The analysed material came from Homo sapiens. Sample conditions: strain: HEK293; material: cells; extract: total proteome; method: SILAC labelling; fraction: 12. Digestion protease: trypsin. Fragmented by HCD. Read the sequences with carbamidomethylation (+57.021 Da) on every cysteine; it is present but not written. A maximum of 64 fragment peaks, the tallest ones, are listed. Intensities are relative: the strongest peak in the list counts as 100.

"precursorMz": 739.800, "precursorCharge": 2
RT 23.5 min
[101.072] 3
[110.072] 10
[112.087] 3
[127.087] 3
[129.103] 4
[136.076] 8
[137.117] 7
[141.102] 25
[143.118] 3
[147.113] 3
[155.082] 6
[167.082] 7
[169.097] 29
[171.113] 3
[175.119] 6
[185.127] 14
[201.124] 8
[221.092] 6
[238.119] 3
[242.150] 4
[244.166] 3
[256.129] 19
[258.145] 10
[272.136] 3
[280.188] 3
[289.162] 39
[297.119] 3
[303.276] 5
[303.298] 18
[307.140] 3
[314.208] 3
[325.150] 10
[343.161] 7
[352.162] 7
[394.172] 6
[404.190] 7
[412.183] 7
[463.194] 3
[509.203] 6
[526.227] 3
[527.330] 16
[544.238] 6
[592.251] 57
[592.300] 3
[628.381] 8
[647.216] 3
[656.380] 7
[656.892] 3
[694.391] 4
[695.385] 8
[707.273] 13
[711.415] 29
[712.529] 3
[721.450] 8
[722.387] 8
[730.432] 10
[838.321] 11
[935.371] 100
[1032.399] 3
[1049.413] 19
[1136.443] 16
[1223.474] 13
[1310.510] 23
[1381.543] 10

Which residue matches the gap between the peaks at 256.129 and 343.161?
Delta = 87.032; match: serine (S) (residue mass 87.032).

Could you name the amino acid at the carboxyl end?
Arginine [R].

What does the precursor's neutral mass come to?
By the relation M = (m/z − 1.00728) × 2, M is 1477.585 Da.

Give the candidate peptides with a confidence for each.
PASSSNPMDGMDNR (strong, 90%)

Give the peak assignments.
112.087 → immonium R-NH3
141.102 → a2
169.097 → b2
175.119 → y1
238.119 → b3-H2O
256.129 → b3
272.136 → y2-NH3
289.162 → y2
325.150 → b4-H2O
343.161 → b4
404.190 → y3
412.183 → b5-H2O
526.227 → b6-H2O
544.238 → b6
592.251 → y5
647.216 → internal-PMDGMD
707.273 → y6
838.321 → y7
935.371 → y8
1049.413 → y9
1136.443 → y10
1223.474 → y11
1310.510 → y12
1381.543 → y13

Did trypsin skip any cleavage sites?
Count: 0.

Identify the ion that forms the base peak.
The signal at m/z 935.371 is annotated y8: the last 8 residues (PMDGMDNR), charge 1+.

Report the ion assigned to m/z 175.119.
Peak at m/z 175.119, assigned y1: the last residue (R), charge 1+.